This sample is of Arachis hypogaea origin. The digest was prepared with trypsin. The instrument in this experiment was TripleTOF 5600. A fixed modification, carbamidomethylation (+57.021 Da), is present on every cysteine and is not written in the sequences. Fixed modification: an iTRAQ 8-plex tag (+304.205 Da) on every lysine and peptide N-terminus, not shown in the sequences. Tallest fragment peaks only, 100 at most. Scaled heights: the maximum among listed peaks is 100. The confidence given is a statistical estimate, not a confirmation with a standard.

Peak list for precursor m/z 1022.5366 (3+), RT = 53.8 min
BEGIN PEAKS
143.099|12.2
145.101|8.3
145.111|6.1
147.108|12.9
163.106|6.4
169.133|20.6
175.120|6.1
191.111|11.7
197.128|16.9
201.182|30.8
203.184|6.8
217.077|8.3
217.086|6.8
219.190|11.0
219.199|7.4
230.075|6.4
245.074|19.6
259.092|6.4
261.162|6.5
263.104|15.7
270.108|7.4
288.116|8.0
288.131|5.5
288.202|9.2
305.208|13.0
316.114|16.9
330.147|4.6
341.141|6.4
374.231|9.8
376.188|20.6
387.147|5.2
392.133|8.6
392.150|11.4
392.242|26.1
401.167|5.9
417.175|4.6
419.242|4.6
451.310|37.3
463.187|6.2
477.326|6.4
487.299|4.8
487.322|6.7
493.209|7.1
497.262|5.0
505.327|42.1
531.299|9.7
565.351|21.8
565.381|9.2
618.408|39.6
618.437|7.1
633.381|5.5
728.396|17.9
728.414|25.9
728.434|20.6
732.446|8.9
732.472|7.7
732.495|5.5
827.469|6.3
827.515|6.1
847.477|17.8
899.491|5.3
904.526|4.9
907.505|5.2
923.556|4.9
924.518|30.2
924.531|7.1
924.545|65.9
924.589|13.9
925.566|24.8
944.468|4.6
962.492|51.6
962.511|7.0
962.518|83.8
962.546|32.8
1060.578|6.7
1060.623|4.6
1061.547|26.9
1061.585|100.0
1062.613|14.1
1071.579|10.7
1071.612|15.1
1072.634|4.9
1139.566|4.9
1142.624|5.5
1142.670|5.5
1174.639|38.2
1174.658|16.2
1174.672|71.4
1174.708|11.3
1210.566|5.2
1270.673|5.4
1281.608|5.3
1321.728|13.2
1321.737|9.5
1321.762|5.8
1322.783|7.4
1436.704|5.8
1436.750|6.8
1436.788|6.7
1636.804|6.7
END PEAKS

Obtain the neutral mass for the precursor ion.
Taking the proton mass 1.00728 off the m/z and then multiplying by 3 gives 3064.588 Da.

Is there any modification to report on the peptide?
No, none.

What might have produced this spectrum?
SILNDDVLFDEAASEAFPVYNK
Reliability: 99%

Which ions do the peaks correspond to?
451.31 (y1), 565.35 (y2), 728.43 (y3), 924.55 (y5), 1071.61 (y6), 1142.67 (y7), 392.24 (b1), 505.33 (b2), 618.41 (b3), 732.45 (b4), 847.48 (b5), 962.51 (b6), 1061.59 (b7), 1174.66 (b8), 1321.73 (b9), 1436.75 (b10), 907.51 (y5-NH3), 487.32 (b2-H2O), 477.33 (a2), 270.11 (internal-ASE-H2O), 288.12 (internal-ASE), 316.11 (internal-DEA), 376.19 (internal-LFD), 387.15 (internal-DEAA)

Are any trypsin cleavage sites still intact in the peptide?
None present.